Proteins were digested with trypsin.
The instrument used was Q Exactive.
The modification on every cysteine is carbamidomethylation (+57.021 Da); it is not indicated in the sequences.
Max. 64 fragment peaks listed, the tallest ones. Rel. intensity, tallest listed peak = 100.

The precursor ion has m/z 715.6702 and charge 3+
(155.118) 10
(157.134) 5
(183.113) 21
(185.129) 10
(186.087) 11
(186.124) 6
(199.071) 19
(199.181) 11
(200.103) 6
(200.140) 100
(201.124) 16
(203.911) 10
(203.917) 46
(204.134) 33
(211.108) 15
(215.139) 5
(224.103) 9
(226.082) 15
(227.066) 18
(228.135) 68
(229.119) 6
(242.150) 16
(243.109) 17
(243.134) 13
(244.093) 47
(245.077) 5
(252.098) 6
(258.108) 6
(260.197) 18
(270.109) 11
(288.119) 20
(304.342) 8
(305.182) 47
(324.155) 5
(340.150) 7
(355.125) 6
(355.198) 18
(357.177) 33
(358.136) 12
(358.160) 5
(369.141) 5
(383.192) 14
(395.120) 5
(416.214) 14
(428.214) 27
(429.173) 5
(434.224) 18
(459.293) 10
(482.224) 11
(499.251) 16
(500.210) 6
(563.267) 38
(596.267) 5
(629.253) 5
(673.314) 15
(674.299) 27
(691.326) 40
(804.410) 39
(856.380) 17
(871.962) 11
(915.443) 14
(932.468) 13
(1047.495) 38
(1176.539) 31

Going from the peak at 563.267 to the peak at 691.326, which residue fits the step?
Observed difference: 128.059. Matching residue: glutamine (Q). Residue mass: 128.059.

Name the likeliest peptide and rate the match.
NLEAANQDLEDQIQEETGK (confidence 99%)

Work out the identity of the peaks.
186.087  internal AN
186.124  y2-H2O
200.140  a2
201.124  internal DL-CO
204.134  y2
211.108  b2-NH3
215.139  internal LE-CO
227.066  internal ED-H2O
228.135  b2
229.119  internal DL
242.150  internal QI
243.109  internal NQ
243.134  internal LE
244.093  internal QD
245.077  internal ED
258.108  internal QE
270.109  internal ETG-H2O
288.119  internal ETG
305.182  y3
340.150  b3-NH3
357.177  b3
358.136  internal NQD
358.160  internal DLE
416.214  y4-H2O
428.214  b4
429.173  internal ANQD
434.224  y4
482.224  b5-NH3
499.251  b5
563.267  y5
596.267  b6-NH3
673.314  y6-H2O
674.299  y6-NH3
691.326  y6
804.410  y7
856.380  b8
915.443  y8-NH3
932.468  y8
1047.495  y9
1176.539  y10

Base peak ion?
The identity of the m/z 200.140 peak is a2: the first 2 residues (NL), charge 1+, minus CO.

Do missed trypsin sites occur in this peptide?
No site was missed.

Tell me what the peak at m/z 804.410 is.
The ion y7 gives the peak at m/z 804.410; it corresponds to the last 7 residues (IQEETGK), charge 1+.